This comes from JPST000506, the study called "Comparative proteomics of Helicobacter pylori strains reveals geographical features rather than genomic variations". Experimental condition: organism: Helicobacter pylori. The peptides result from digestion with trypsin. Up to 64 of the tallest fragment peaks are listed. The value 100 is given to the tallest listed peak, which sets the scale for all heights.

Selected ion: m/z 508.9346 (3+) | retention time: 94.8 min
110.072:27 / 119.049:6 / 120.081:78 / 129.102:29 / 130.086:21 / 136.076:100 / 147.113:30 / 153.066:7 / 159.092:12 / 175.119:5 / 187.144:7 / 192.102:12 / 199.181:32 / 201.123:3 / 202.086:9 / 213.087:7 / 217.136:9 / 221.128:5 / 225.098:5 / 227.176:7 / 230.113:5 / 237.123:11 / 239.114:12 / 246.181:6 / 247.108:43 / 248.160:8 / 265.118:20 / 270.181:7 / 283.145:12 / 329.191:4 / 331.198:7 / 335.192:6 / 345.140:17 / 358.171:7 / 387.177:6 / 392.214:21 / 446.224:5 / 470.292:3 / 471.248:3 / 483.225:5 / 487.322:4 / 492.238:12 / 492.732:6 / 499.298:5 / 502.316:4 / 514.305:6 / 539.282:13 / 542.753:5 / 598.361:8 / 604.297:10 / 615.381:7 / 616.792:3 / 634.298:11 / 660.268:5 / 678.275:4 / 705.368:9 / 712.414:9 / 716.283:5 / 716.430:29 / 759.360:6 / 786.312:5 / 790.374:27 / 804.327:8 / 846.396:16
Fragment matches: 147.113: y1 +K; 246.181: y2 +V; 487.322: y4 +QL; 615.381: y5 +Q; 716.430: y6 +T; 265.118: b2 +YT; 129.102: y1-H2O; 130.086: y1-NH3; 470.292: y4-NH3; 598.361: y5-NH3; 247.108: b2-H2O; 678.275: b7-H2O; 237.123: a2; 345.140: TEGG internal; 358.171: TQQ internal; 136.076: imm Y
Top hit: YTEGGSTLTQQLVK, weak, 45% / YTEGGSTITQQLVK, weak, 45%
These differ only by I and L, which have the same mass.
Further peaks fit a co-eluting peptide: EYFTHSGYFGSTK (3+), giving 248.160: y2; 335.192: y3; 392.214: y4; 539.282: y5; 846.396: y8